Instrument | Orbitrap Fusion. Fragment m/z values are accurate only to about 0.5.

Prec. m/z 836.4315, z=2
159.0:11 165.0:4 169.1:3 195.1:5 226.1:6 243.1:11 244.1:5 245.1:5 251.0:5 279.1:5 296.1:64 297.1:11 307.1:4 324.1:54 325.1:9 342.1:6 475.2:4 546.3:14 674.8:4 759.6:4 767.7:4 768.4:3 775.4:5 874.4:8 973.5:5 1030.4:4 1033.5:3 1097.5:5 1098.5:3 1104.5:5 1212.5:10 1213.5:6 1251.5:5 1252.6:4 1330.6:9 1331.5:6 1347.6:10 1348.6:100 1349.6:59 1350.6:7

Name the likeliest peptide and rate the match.
  HWPFMVVNDAGR(+10.01)PK(+8.01) (99%)

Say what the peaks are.
159.0: immonium W
296.1: a2
307.1: b2-NH3
324.1: b2
475.2: y4
546.3: y5
674.8: y12(2+)
775.4: y7
874.4: y8
973.5: y9
1104.5: y10
1251.5: y11
1252.6: y11+i
1330.6: y12-H2O
1348.6: y12
1349.6: y12+i

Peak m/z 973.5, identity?
At m/z 973.5 the ion is y9, which denotes the last 9 residues (VVNDAGRPK), charge 1+.

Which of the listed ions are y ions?
y4, y5, y7, y8, y9, y10, y11 and y12.

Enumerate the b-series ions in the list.
b2.